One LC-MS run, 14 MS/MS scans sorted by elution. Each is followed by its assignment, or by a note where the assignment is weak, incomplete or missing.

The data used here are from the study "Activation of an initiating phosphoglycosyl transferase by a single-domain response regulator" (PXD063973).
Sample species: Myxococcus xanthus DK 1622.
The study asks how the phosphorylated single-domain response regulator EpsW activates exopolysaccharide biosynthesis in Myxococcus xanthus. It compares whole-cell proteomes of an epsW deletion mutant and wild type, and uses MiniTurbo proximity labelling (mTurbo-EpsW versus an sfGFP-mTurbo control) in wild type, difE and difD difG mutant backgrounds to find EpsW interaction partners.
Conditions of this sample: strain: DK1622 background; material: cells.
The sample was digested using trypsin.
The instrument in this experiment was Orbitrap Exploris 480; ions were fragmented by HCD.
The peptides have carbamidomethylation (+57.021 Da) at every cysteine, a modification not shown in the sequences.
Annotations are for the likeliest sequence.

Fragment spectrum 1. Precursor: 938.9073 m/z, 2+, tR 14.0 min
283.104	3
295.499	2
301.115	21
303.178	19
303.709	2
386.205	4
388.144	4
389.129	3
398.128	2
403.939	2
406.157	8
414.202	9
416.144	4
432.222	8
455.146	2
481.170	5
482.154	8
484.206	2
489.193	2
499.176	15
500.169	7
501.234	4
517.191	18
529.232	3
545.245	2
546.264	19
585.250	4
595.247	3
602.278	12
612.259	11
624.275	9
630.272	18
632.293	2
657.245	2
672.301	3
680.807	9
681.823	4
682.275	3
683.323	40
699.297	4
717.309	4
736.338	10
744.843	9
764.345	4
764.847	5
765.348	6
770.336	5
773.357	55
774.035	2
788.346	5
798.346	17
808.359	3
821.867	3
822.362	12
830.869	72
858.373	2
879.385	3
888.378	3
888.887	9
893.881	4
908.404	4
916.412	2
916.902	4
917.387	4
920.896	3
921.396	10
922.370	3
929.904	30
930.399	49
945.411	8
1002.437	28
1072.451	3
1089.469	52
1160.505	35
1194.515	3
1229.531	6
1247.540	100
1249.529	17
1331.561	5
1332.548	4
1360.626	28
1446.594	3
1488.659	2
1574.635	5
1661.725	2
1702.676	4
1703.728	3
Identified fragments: y2 +QR (303.178), y3 +E (432.222), y4 +N (546.264), y5 +H (683.323), y6 +D (798.346), y7 +F (945.411), y8 +G (1002.437), y9 +S (1089.469), y9^2+ (545.245), y10 +A (1160.505), y11 +S (1247.540), y11^2+ (624.275), y12 +I (1360.626), y12^2+ (680.807), y13 +Q (1488.659), y13^2+ (744.843), y14^2+ +G (773.357), y15^2+ +N(+0.98) (830.869), y16^2+ +D (888.378), b4 (389.129), b5 +Q (517.191), b6 +I (630.272), b7 +S (717.309), b8 +A (788.346), b12 (1194.515), b13 +H (1331.561), b15 +NE (1574.635), b16 +Q (1702.676), y3-H2O (414.202), y4-NH3 (529.232), y9-NH3 (1072.451), y11-H2O (1229.531), y12-NH3^2+ (672.301), y13-NH3^2+ (736.338), y14-H2O^2+ (764.345), y14-NH3^2+ (764.847), y15-H2O^2+ (821.867), y15-NH3^2+ (822.362), y16-H2O^2+ (879.385), b5-H2O (499.176), b5-NH3 (500.169), b6-H2O (612.259), b7-H2O (699.297), b8-H2O (770.336), a5 (489.193), a6 (602.278), precursor-H2O^2+ (929.904), precursor-NH3^2+ (930.399), internal-N(+0.98)GQ (301.115), internal-GQIS (386.205), internal-DN(+0.98)GQ (416.144), y14-NH3^2+ isotope (765.348)
Interpretation: TDN(+0.98)GQISASGFDHNEQR
Confidence: near certain
Modifications: deamidation on N3
Precursor error: +0.9 ppm
Intensity explained: 85%
Backbone bonds with an ion: 16 of 16
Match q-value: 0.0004
Order taken from the database: none

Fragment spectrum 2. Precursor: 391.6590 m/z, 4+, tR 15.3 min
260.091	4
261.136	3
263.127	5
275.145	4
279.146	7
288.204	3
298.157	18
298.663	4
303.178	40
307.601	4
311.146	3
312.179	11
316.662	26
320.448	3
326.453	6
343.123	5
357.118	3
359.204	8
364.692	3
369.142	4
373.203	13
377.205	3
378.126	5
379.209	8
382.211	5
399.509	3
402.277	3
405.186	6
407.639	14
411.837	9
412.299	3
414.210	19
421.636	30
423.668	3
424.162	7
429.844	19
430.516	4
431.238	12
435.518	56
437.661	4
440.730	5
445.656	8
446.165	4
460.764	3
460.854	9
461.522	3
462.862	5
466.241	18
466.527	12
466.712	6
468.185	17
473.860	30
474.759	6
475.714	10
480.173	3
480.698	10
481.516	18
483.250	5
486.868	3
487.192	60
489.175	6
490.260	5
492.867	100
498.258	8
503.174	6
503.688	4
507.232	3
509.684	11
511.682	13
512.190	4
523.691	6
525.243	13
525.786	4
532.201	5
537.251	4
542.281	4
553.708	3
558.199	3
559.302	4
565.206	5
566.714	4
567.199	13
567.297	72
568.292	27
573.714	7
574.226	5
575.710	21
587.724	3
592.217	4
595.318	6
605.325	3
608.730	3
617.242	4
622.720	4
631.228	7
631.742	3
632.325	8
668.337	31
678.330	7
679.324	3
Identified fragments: y3 +AGR (303.178), y4 +Q (431.238), y5 +Q (559.302), y8^2+ +AE(+37.95)Y (480.698), y10^2+ +CI (617.242), b3 +SGD (260.091), y4-NH3 (414.210), y10-NH3^2+ (608.730)
Interpretation: SGDACIAEYQQAGR + a calcium ion in place of two protons (+37.947 Da) (site open)
Confidence: long shot

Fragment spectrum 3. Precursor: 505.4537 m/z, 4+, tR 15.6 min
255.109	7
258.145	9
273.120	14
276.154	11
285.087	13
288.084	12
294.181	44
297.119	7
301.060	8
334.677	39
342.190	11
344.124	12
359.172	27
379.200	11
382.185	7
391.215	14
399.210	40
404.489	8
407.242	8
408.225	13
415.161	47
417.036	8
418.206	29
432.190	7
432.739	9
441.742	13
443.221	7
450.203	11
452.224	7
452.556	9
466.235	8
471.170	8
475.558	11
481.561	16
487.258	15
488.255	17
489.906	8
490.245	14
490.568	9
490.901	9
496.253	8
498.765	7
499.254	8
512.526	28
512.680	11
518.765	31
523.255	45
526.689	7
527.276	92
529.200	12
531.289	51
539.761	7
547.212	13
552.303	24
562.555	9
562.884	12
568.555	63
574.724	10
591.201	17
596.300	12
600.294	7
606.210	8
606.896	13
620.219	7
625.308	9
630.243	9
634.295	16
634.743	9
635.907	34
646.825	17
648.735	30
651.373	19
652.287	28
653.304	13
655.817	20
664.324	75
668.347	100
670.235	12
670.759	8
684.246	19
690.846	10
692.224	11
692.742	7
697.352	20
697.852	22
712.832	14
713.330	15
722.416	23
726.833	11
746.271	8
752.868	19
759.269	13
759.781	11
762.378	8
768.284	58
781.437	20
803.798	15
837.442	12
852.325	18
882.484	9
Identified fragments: y3 +MTK (379.200), y4 +S (466.235), y5 +G (523.255), y13^2+ (684.246), y15^2+ +PA (768.284), y16^2+ +A (803.798), y17^2+ +P (852.325), y15-H2O^2+ (759.269), y15-NH3^2+ (759.781)
Interpretation: ISDPAPATCGACGAEGSMTK plus a calcium ion in place of two protons (+37.947 Da), site not determined
Confidence: toss-up

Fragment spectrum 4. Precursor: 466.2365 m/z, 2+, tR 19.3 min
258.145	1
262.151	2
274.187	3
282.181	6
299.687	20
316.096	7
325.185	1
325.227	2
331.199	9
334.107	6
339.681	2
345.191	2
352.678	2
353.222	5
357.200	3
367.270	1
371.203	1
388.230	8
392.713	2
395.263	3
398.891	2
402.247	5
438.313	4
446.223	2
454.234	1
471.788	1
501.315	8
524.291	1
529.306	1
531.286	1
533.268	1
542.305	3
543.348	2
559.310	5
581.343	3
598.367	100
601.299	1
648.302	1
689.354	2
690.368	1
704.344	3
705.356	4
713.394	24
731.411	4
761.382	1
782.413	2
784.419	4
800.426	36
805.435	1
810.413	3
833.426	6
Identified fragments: y2 +VR (274.187), y3 +N (388.230), y4 +L (501.315), y5 +P (598.367), y5^2+ (299.687), y6 +D (713.394), y6^2+ (357.200), y7 +S (800.426), b3 +MSD (334.107), y3-NH3 (371.203), y5-NH3 (581.343), y7-H2O (782.413), b3-H2O (316.096), internal-PLN (325.185)
Interpretation: MSDPLNVR
Confidence: near certain
Modifications: none
Precursor error: -0.9 ppm
Intensity explained: 69%
Backbone bonds with an ion: 6 of 7
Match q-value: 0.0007
Order taken from the database: V7-R8

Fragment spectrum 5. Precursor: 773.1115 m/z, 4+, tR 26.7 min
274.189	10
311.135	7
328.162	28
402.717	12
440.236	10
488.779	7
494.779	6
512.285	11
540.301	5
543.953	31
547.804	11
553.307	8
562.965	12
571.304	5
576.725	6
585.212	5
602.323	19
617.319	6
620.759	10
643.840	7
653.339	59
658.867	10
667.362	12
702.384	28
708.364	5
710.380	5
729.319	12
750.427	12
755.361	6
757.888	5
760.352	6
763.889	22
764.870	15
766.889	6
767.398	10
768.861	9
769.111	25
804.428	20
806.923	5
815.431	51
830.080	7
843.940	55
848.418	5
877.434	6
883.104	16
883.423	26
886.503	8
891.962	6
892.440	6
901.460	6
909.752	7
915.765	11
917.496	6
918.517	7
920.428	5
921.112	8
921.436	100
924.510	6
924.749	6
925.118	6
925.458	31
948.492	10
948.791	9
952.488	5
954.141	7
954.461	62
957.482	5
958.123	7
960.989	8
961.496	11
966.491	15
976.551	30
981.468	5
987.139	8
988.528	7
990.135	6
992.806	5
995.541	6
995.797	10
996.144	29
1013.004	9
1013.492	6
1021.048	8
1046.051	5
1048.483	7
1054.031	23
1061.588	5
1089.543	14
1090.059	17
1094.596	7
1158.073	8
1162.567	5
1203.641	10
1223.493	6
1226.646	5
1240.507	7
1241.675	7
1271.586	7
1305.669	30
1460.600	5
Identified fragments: y4 (440.236), y6 +NL (667.362), y7 +H (804.428), y7^2+ (402.717), y9^2+ +AI (494.779), y11 +SQ (1203.641), y11^2+ (602.323), y12^2+ +I (658.867), y13^2+ +S (702.384), y15^2+ +PE (815.431), y15^3+ (543.953), y16^2+ +G (843.940), y16^3+ (562.965), y17^3+ +Y (617.319), y18^2+ +A (960.989), y20^2+ +GE (1054.031), y21^2+ +A (1089.543), y22^2+ +H (1158.073), y25^3+ +CTA (883.104), y26^3+ +N(+0.98) (921.436), y27^3+ +V (954.461), b3 +NNV (328.162), b12 (1240.507), b12^2+ (620.759), b14 +YG (1460.600), y14-H2O^2+ (757.888), y15-NH3^2+ (806.923), y18-NH3^2+ (952.488), b3-NH3 (311.135), b5-H2O (585.212), b11-NH3^2+ (576.725), b12-NH3 (1223.493), precursor-NH3^4+ (768.861), precursor-NH3^4+ isotope (769.111), y18^2+ isotope (961.496)
Interpretation: NNVN(+0.98)CTAHAGEAYGPESISQAIHNLGAHR
Confidence: likely
Runners-up: NN(+0.98)VNCTAHAGEAYGPESISQAIHNLGAHR, long shot; N(+0.98)NVNCTAHAGEAYGPESISQAIHNLGAHR, long shot

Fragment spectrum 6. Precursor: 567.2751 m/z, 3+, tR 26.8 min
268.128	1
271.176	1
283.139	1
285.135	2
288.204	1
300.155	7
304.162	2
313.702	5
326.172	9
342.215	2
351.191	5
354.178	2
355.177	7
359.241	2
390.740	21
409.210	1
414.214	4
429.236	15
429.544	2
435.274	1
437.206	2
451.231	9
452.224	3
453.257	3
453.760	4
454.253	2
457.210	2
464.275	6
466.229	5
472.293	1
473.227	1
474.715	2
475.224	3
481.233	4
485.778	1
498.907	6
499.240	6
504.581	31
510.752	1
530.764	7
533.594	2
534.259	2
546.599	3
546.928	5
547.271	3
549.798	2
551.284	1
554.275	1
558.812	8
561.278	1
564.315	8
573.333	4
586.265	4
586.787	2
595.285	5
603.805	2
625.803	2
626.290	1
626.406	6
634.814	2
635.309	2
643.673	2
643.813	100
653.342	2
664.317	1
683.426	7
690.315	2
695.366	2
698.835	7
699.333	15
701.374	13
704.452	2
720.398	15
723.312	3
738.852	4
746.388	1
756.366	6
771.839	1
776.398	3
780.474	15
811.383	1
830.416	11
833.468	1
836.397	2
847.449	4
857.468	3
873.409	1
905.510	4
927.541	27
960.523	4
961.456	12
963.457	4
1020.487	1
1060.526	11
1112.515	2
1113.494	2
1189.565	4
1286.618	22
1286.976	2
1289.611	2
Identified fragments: y2 +ER (304.162), y3 +F (451.231), y4 +L (564.315), y5 +H (701.374), y5^2+ (351.191), y6 +E (830.416), y7 +M (961.456), y7^2+ (481.233), y8 +V (1060.526), y8^2+ (530.764), y9 +E (1189.565), y9^2+ (595.285), y10 +P (1286.618), y10^2+ (643.813), y12^2+ +PQ (756.366), y12^3+ (504.581), y13^3+ +S (533.594), b12^2+ (698.835), y10-H2O^2+ (634.814), y11-NH3^2+ (699.333), b3-H2O (268.128), b12-NH3^2+ (690.315), precursor-H2O^3+ (561.278), internal-PEV (326.172), internal-PEVM (457.210), internal-PQPEV (551.284), internal-PEVMEH (723.312)
Interpretation: TSPQPEVMEHLFER
Confidence: near certain
Modifications: none
Precursor error: -0.0 ppm
Intensity explained: 51%
Backbone bonds with an ion: 11 of 13
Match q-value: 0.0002
Order taken from the database: P3-Q4, E13-R14

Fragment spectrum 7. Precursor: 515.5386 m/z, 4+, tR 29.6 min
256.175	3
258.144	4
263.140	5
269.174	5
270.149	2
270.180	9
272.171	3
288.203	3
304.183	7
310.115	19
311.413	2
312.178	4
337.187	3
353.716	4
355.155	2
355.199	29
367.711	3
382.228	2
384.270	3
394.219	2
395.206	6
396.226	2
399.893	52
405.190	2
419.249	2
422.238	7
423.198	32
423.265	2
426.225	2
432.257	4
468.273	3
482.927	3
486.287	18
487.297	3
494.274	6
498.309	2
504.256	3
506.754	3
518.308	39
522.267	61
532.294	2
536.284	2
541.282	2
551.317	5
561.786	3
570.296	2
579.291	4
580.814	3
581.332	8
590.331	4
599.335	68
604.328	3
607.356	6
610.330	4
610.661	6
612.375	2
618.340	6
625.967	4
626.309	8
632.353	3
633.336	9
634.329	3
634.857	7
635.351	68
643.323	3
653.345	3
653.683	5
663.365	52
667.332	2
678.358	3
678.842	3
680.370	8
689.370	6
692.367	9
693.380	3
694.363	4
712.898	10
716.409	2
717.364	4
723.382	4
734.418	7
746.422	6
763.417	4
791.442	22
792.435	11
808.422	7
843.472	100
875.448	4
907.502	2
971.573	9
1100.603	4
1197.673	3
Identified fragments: y2 +PF (263.140), y4 +VR (518.308), y5 +D (633.336), y6 +L (746.422), y7 +P (843.472), y7^2+ (422.238), y8 +K (971.573), y8^2+ (486.287), y9 +E (1100.603), y10 +P (1197.673), y10^2+ (599.335), y10^3+ (399.893), y11^2+ +A (634.857), y12^2+ +G (663.365), y13^2+ +V (712.898), b3 +DGH (310.115), b4 +L (423.198), b5 +V (522.267), b6 +L (635.351), b7 +V (734.418), b7^2+ (367.711), b8 +G (791.442), b8^2+ (396.226), y10-H2O^2+ (590.331), b4-H2O (405.190), b5-H2O (504.256), b7-H2O (716.409), a4 (395.206), a5 (494.274), a6 (607.356), internal-VR (256.175), internal-EK (258.144), internal-LVG (270.180), internal-PEK-H2O (337.187), internal-PEK (355.199)
Interpretation: DGHLVLVGAPEKPLDVRPF
Confidence: near certain
Modifications: none
Precursor error: -0.4 ppm
Intensity explained: 76%
Backbone bonds with an ion: 14 of 18
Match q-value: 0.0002
Order taken from the database: D1-H3, V16-R17, P18-F19

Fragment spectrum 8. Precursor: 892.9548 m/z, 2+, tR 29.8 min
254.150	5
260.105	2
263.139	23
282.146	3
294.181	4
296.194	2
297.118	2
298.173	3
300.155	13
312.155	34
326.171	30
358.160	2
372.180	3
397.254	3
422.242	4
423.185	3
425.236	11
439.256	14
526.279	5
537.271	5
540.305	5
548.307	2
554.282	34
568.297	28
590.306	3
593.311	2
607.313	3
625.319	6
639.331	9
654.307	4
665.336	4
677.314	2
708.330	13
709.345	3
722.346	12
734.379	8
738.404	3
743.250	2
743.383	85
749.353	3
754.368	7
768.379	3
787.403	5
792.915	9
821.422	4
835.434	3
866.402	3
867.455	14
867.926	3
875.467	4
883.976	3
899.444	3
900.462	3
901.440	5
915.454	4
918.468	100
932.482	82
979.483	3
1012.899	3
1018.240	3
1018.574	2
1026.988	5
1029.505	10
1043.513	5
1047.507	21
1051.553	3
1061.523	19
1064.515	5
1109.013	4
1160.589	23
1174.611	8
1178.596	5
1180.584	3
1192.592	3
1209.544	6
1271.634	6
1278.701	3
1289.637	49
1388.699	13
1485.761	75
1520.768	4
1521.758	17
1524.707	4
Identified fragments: -
Interpretation: not identified

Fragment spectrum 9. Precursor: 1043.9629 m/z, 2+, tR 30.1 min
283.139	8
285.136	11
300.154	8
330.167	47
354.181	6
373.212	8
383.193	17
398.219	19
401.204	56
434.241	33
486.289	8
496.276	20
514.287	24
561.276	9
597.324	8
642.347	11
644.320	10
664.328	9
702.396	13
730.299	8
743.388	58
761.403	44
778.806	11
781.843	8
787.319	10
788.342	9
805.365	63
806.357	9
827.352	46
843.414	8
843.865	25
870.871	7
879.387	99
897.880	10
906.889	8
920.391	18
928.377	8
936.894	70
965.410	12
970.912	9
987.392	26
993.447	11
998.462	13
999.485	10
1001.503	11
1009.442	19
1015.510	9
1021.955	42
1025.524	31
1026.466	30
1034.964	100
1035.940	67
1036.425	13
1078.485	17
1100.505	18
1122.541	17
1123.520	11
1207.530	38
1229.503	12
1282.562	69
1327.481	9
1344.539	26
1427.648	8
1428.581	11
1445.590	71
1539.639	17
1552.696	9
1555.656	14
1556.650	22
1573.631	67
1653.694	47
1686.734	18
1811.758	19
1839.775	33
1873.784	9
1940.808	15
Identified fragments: y3 +WTK (434.241), y6 +PCN (805.365), y7 +C (965.410), y8 +L (1078.485), y9 +E (1207.530), y10 +D(+21.98) (1344.539), y11 +T (1445.590), y12 +Q (1573.631), y12^2+ (787.319), y13 +L (1686.734), y13^2+ (843.865), y14^2+ +A (879.387), y15^2+ +D (936.894), y16^2+ +L (993.447), b3 +TLD (330.167), b4 +A (401.204), b5 +L (514.287), b6 +Q (642.347), b7 +T (743.388), b9 +D(+21.98)E (1009.442), b10 +L (1122.541), b11 +C (1282.562), b13 +PC (1539.639), b14 +N (1653.694), b15 +W (1839.775), b16 +T (1940.808), y6-NH3 (788.342), y10-NH3 (1327.481), y11-NH3 (1428.581), y12-H2O (1555.656), y12-NH3^2+ (778.806), y14-NH3^2+ (870.871), y15-NH3^2+ (928.377), b4-H2O (383.193), b5-H2O (496.276), precursor-H2O^2+ (1034.964), internal-LDA (300.154), y12-H2O isotope (1556.650)
Interpretation: TLDALQTDELCPCNWTK with a sodium ion in place of a proton (+21.982 Da) (unlocalised)
Confidence: very likely

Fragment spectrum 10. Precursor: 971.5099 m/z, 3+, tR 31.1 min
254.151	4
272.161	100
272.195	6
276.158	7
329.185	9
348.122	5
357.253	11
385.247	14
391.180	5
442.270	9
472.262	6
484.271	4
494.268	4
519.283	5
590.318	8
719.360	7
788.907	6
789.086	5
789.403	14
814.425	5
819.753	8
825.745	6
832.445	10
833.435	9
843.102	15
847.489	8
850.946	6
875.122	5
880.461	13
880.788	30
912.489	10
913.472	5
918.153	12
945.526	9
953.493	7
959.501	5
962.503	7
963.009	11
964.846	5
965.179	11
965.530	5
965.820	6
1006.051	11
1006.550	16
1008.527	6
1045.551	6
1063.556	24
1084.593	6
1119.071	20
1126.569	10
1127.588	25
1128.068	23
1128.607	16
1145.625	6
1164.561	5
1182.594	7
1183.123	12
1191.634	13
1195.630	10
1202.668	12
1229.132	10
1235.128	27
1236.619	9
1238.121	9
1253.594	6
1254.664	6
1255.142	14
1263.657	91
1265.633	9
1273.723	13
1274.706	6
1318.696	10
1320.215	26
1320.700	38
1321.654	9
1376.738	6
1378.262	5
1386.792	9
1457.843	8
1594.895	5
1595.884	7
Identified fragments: y2 +EK (276.158), y3 +D (391.180), y4 +K (519.283), y5 +A (590.318), y6 +E (719.360), y7 +L (832.445), y8 +L (945.526), y10 +SL (1145.625), y11 +G (1202.668), y12 +A (1273.723), y13 +L (1386.792), y14 +A (1457.843), y15 +H (1594.895), y16^2+ +V (847.489), y19^2+ +STE (1006.051), y20^2+ +D (1063.556), y21^2+ +Q (1127.588), y22^2+ +Q (1191.634), y23^2+ +S (1235.128), y24^2+ +G (1263.657), y25^3+ +L (880.461), y26^2+ +L (1376.738), y26^3+ (918.153), b3 +SAL (272.161), b4 +L (385.247), b5 +G (442.270), y7-H2O (814.425), y10-NH3 (1128.607), y21-NH3^2+ (1119.071), y22-H2O^2+ (1182.594), y22-NH3^2+ (1183.123), y24-H2O^2+ (1254.664), y24-NH3^2+ (1255.142), b3-H2O (254.151), a4 (357.253), precursor-H2O^3+ (964.846), precursor-NH3^3+ (965.179), internal-EAK (329.185), y25^3+ isotope (880.788), y19^2+ isotope (1006.550), y15 isotope (1595.884)
Interpretation: SALLGSQQDSTEVHALAGSLLLEAKDEK isolated at M+2
Confidence: near certain
Modifications: none
Intensity explained: 64%
Backbone bonds with an ion: 22 of 27
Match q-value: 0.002
Order taken from the database: S1-A2, S10-E12, S19-L20, E27-K28

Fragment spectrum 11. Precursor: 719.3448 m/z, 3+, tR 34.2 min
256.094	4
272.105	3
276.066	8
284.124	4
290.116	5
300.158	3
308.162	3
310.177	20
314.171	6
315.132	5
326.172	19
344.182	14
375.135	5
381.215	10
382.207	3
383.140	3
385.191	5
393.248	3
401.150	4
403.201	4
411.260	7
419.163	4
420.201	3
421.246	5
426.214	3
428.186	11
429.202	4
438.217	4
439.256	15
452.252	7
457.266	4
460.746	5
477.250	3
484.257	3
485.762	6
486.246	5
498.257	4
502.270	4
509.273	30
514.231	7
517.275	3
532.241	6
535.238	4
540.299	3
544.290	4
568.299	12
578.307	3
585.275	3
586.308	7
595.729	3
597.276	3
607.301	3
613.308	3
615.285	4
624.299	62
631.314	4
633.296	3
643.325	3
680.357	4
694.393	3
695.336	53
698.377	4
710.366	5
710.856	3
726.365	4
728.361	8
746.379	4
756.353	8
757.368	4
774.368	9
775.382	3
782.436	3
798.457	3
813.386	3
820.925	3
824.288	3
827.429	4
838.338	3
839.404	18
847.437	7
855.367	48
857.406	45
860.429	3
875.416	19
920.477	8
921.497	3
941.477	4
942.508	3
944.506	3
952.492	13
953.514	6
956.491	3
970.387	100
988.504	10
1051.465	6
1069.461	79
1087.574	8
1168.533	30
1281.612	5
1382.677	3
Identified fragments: y2 +YK (310.177), y3 +A (381.215), y4 +A (452.252), y5 +G (509.273), y6 +N(+0.98) (624.299), y7 +A (695.336), y8 +C (855.367), y8^2+ (428.186), y9 +D (970.387), y10 +V (1069.461), y10^2+ (535.238), y11 +V (1168.533), y12 +I (1281.612), y13 +T (1382.677), b3 +ELT (344.182), b4 +L (457.266), b5 +E (586.308), b6 +G (643.325), b7 +M (774.368), b8 +T (875.416), b9 +I (988.504), b10 +V (1087.574), y8-NH3 (838.338), y10-H2O (1051.465), b3-H2O (326.172), b4-H2O (439.256), b5-H2O (568.299), b7-H2O (756.353), b8-H2O (857.406), a7 (746.379), internal-GMT-H2O (272.105), internal-DC (276.066), internal-GMT (290.116), internal-LEG (300.158), internal-VVD (314.171), internal-AN(+0.98)GA (315.132), internal-VDC (375.135), internal-GMTI (403.201)
Interpretation: ELTLEGMTIVVDCAN(+0.98)GAAYK
Confidence: near certain
Modifications: deamidation on N15
Precursor error: -2.4 ppm
Intensity explained: 72%
Backbone bonds with an ion: 16 of 19
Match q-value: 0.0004
Order taken from the database: E1-T3, Y19-K20

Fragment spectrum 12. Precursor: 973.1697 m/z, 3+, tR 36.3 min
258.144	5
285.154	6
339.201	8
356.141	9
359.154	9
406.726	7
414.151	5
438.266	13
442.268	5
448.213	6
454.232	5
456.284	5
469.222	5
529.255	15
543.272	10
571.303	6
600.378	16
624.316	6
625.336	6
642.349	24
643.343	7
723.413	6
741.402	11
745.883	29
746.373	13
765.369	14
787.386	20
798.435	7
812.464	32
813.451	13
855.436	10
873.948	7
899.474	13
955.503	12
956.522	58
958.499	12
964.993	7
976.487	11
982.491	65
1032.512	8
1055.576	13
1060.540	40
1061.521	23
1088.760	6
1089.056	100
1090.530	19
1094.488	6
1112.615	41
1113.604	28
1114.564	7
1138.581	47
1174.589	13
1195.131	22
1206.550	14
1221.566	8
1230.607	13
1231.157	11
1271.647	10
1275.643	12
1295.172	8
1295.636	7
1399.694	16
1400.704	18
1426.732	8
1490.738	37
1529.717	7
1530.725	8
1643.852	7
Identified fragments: -
Interpretation: none found

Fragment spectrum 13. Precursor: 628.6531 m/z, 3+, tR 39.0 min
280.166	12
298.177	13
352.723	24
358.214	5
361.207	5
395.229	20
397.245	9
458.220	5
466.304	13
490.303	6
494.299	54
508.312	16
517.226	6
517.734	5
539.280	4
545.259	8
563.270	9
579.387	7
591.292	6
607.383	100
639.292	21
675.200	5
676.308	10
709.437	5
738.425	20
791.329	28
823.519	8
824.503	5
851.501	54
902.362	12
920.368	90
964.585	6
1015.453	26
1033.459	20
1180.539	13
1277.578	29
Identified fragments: y3 +DVK (361.207), y4 +D(-18.01) (458.220), y5 +S (545.259), y6 +M (676.308), y7 +D (791.329), y8 +E (920.368), y9 +L (1033.459), y9^2+ (517.226), y10 +F (1180.539), y11 +P (1277.578), y11^2+ (639.292), b5 (508.312), b6 +V (607.383), b8 +PF (851.501), b9 +L (964.585), y8-H2O (902.362), y9-H2O (1015.453), b5-H2O (490.303), a6 (579.387), internal-PTV-H2O (280.166), internal-PTV (298.177), internal-PFL (358.214), internal-PPTV (395.229), internal-PTVV (397.245), internal-PPTVV (494.299)
Interpretation: IPPTVVPFLEDMSD(-18.01)DVK
Confidence: toss-up
Runners-up: IPPTVVPFLEDMS(-18.01)DDVK, long shot; IPPTVVPFLED(-18.01)MSDDVK, long shot; IPPTVVPFLEDMSDD(-18.01)VK, long shot

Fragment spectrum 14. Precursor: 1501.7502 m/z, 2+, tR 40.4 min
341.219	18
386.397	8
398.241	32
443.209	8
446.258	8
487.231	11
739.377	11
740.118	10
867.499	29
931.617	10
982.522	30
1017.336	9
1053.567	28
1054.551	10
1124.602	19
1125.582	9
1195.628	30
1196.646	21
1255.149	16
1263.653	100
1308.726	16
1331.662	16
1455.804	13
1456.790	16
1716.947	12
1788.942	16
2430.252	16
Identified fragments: y3 +PPK (341.219), y4 +G (398.241), y9 (867.499), y10 +N(+0.98) (982.522), y11 +A (1053.567), y12 +A (1124.602), y13 +A (1195.628), y14 +I (1308.726), y15 +F (1455.804), y25^2+ (1263.653), y25-NH3^2+ (1255.149)
Interpretation: AAGYNPPTTQDVANFFIAAAN(+0.98)GELGIGPPK
Confidence: very likely
Modifications: deamidation on N21
Precursor error: +1.2 ppm
Intensity explained: 64%
Backbone bonds with an ion: 10 of 29
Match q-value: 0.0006
Order taken from the database: A1-N5, P6-F15, G22-I26, P28-K30